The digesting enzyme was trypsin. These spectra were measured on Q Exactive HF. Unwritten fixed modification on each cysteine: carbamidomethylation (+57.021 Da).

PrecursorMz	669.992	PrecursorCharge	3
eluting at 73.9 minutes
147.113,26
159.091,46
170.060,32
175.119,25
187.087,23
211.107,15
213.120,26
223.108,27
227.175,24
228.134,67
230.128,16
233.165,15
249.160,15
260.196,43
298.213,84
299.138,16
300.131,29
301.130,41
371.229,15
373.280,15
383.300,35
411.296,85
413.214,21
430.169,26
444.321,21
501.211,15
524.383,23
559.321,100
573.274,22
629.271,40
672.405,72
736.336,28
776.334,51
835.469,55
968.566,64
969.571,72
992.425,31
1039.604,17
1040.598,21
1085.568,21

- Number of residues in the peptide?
  The peptide has 16 residues.

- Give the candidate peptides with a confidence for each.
  1) YHEAQFFSYYLGNQLK | almost certain

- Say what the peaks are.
  y1 at 147.113; y2 at 260.196; y5 at 559.321; y6 at 672.405; y7 at 835.469; y9 at 1085.568; b2 at 301.130; b3 at 430.169; b4 at 501.211; b5 at 629.271; b6 at 776.334; y3-NH3 at 371.229; b8-H2O at 992.425; int. GNQ at 300.131; int. LGNQ at 413.214

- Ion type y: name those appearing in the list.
  y1, y2, y5, y6, y7 and y9.

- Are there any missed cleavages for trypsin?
  Zero.

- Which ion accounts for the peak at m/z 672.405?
  mz=672.405; ion=y6; description=the last 6 residues (LGNQLK), charge 1+

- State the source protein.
  Uncharacterized protein (DPMN_045065, A0A9D4I114), residues 121 to 136.